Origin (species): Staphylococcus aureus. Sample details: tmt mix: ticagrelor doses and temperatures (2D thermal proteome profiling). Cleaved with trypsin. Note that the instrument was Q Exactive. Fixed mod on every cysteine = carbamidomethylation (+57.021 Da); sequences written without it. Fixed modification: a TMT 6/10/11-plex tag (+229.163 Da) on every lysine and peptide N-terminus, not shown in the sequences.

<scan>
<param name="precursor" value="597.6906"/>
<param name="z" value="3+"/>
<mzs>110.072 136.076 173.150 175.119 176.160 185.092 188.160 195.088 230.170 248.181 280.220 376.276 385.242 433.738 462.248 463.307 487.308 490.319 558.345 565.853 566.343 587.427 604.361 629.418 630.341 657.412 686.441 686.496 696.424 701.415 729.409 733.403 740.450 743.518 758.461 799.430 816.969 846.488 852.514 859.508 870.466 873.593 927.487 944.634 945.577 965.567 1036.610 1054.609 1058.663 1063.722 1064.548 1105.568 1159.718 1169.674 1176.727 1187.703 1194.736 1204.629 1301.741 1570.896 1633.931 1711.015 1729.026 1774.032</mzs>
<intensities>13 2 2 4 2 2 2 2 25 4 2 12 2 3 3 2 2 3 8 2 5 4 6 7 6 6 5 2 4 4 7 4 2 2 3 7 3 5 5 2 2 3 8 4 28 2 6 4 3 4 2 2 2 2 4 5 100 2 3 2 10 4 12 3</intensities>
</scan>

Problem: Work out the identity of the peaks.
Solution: 945.58: b5+, 230.17: tag ion, 376.28: y1+, 604.36: y3+, 1187.70: b7+, 846.49: y5+, 587.43: b1+, 733.40: y4+, 490.32: y2+, 1301.74: b8+, 1058.66: b6+, 686.50: b2+, 743.52: b3+, 1105.57: y8+, 1204.63: y9+

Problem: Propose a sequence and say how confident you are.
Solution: KVGSDLENNK
Certainty: 99%

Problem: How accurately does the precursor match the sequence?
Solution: Referenced to the computed m/z of 597.6908, the error is -0.4 ppm.